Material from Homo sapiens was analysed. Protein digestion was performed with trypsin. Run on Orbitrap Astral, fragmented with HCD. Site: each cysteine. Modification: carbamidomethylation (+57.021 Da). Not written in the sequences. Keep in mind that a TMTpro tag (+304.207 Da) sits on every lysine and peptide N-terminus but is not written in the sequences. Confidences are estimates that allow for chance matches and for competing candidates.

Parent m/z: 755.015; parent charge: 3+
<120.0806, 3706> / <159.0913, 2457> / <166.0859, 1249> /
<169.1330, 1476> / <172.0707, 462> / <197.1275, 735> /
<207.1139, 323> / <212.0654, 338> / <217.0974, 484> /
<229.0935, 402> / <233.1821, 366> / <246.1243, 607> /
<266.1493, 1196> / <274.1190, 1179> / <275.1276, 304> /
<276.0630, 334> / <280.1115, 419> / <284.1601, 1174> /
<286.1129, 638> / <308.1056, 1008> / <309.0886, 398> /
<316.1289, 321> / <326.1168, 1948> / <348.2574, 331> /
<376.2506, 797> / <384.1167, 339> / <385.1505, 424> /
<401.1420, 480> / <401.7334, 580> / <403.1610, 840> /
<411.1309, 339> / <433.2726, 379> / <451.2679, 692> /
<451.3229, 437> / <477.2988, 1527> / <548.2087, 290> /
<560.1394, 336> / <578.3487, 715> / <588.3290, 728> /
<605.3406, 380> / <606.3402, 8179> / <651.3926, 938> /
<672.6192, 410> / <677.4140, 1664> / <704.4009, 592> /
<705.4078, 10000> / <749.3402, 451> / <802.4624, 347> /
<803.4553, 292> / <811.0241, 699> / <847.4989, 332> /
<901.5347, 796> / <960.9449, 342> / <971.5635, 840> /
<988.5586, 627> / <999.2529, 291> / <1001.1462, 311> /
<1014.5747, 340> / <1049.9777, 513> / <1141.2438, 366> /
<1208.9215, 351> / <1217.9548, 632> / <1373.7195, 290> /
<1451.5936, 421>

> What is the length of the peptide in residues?
Its length is 17 residues.

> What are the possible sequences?
ATEVPVSWESFNNGDCF, probability 99%

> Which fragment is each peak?
imm. F at 120.0806; imm. W at 159.0913; y1+ at 166.0859; int. VP-CO at 169.1330; int. NG at 172.0707; int. VP at 197.1275; int. NN at 229.0935; int. SW-CO at 246.1243; int. PVS-H2O at 266.1493; int. SW at 274.1190; int. DC at 276.0630; int. PVS at 284.1601; int. NNG at 286.1129; y2-H2O+ at 308.1056; int. WE at 316.1289; y2+ at 326.1168; a1+ at 348.2574; b1+ at 376.2506; int. SWE-H2O at 385.1505; int. NNGD at 401.1420; int. SWE at 403.1610; b2+ at 477.2988; a3+ at 578.3487; b3-H2O+ at 588.3290; b3+ at 606.3402; a4+ at 677.4140; b4+ at 705.4078; prec-NH3+++ at 749.3402; b5+ at 802.4624; b6+ at 901.5347; b7+ at 988.5586

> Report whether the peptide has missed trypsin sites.
No.

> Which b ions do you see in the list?
b1, b2, b3, b4, b5, b6 and b7.